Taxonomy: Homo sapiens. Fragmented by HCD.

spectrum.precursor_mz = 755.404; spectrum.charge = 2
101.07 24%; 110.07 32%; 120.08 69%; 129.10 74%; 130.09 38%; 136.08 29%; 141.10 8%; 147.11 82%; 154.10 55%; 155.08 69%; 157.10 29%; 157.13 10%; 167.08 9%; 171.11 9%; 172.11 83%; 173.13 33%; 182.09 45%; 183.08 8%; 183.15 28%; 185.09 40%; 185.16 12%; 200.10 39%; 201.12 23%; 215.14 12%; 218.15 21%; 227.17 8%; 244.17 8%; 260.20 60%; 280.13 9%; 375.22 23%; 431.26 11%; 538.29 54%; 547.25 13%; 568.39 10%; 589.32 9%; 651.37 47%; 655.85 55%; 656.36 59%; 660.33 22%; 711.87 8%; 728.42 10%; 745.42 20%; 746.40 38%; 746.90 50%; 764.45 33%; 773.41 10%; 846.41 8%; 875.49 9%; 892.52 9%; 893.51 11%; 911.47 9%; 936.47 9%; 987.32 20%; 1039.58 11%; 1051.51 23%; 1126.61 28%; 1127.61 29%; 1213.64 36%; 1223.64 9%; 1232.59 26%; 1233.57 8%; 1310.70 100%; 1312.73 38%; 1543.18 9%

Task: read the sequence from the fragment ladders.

In neutral form, the 2+ precursor at m/z 755.404 has a mass of 1508.793 Da.

The y ladder begins at 19.018 (water plus a proton) and is read from the C-terminus:
y1 147.11: +128.09 = K
y2 260.20: +113.09 = L/I
y3 375.22: +115.02 = D
y4 538.29: +163.07 = Y
y5 651.37: +113.08 = L/I
y6 764.45: +113.08 = L/I
y7 892.52: +128.07 = Q
y8 1039.58: +147.06 = F
y9 1126.61: +87.03 = S
y10 1213.64: +87.03 = S
y11 1310.70: +97.06 = P
Taking the last y ion from MH+ leaves 199.10 = a gap, perhaps A + Q

So far the sequence reads {199.10}PSSFQLLYDLK, with masses in place of the unread parts. L = Leu or Ile.

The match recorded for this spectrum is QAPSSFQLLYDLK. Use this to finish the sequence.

The gap of 199.10 is QA, calculated 199.096.
Peptide mass: 1508.787 Da (calculated).

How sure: confident
Fragment assignments:
a1	101.07
F immonium	120.08
y1-H2O	129.10
y1-NH3	130.09
Y immonium	136.08
y1	147.11
internal PS-CO	157.10
internal PS-H2O	167.08
a2	172.11
b2-H2O	182.09
b2-NH3	183.08
internal PS	185.09
b2	200.10
internal LL	227.17
y2	260.20
b3-NH3	280.13
y3	375.22
y4	538.29
internal PSSFQ	547.25
y5	651.37
y11++	655.85
y11++ iso1	656.36
internal PSSFQL	660.33
precursor-H2O++	746.40
precursor-NH3++	746.90
y6	764.45
y7-NH3	875.49
y7	892.52
y8	1039.58
y9	1126.61
y9 iso1	1127.61
y10	1213.64
b11-H2O	1232.59
b11-NH3	1233.57
y11	1310.70